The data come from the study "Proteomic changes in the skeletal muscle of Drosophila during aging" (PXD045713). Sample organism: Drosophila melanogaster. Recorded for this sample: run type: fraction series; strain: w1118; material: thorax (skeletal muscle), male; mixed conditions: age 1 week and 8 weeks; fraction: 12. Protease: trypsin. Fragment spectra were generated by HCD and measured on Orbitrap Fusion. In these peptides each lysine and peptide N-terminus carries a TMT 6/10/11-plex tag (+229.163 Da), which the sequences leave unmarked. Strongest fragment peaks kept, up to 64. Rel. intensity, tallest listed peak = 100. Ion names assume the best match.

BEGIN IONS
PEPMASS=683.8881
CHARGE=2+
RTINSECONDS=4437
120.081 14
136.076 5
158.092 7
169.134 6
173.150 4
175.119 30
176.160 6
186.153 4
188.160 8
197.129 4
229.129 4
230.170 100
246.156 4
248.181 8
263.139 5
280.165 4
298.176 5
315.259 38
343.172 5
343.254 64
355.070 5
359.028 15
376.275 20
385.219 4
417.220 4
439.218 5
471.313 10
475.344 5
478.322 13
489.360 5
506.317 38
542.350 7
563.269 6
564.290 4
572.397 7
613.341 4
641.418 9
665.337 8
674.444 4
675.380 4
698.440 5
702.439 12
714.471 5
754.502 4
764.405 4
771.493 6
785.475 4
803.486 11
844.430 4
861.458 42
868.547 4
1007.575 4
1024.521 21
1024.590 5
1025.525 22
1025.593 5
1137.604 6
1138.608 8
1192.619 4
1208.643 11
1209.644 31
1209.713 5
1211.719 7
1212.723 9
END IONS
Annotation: 175.119 = y(1) +R, 246.156 = y(2) +A, 417.220 = y(4) +GN, 564.290 = y(5) +F, 665.337 = y(6) +T, 764.405 = y(7) +V, 861.458 = y(8) +P, 1024.521 = y(9) +Y, 343.254 = b(1) +L, 506.317 = b(2) +Y, 702.439 = b(4) +PV, 803.486 = b(5) +T, 1007.575 = b(7) +FG, 158.092 = y(1)-NH3, 229.129 = y(2)-NH3, 343.172 = y(3)-NH3, 844.430 = y(8)-NH3, 785.475 = b(5)-H2O, 315.259 = a(1), 478.322 = a(2), 674.444 = a(4), 675.380 = precursor-NH3++, 169.134 = int PV-CO, 197.129 = int PV, 280.165 = int PVT-H2O, 298.176 = int PVT, 120.081 = imm(F), 136.076 = imm(Y), 230.170 = intact tag, 1025.525 = y(9) M+1
Candidate: LYPVTFGNAR
Confidence in the match: 0.99
Close rivals: -
Calculated mass: 1365.7608 Da
Precursor error: +0.6 ppm
Intensity explained: 66%
Bonds covered: 9 of 9
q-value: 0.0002
From protein: Probable cytochrome P450 12c1, mitochondrial (Cyp12c1, Q9VVR9)
Protein positions: 385-394
Species: Drosophila melanogaster
Residues the ladder does not order: none